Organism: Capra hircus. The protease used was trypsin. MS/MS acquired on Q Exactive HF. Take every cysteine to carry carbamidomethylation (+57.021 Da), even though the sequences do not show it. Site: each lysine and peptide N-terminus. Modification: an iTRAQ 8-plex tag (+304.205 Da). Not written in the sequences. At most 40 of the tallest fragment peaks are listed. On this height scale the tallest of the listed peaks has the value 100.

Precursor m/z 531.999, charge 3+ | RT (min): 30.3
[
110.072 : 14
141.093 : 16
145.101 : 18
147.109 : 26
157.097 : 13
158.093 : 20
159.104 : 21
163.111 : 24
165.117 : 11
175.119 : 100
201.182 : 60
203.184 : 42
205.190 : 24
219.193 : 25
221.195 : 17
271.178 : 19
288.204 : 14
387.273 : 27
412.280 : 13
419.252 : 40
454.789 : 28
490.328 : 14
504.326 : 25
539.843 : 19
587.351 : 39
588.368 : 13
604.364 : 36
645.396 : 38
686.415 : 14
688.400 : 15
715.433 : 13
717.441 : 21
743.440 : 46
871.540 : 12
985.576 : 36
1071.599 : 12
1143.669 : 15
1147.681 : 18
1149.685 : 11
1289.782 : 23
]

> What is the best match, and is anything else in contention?
1. NKGVAEVLR (high)

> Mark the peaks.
[(175.12, "y1 +R"), (288.20, "y2 +L"), (387.27, "y3 +V"), (587.35, "y5 +AE"), (686.42, "y6 +V"), (743.44, "y7 +G"), (588.37, "y8²⁺ +K"), (419.25, "b1 +N"), (454.79, "b3²⁺ +KG"), (504.33, "b4²⁺ +V"), (539.84, "b5²⁺ +A"), (604.36, "b6²⁺ +E"), (158.09, "y1-NH3"), (271.18, "y2-NH3"), (1289.78, "b7-NH3"), (645.40, "b7-NH3²⁺"), (157.10, "internal GV"), (490.33, "internal KG")]

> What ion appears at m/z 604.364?
m/z 604.364 represents b6²⁺, namely the first 6 residues (NKGVAE), charge 2+.

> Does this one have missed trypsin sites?
1 altogether: after K2.

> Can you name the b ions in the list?
b1, b3, b4, b5 and b6.

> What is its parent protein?
Choline transporter-like protein (A0A8C2NMN7), residues 146 to 154 (other genes whose proteins hold it: 3).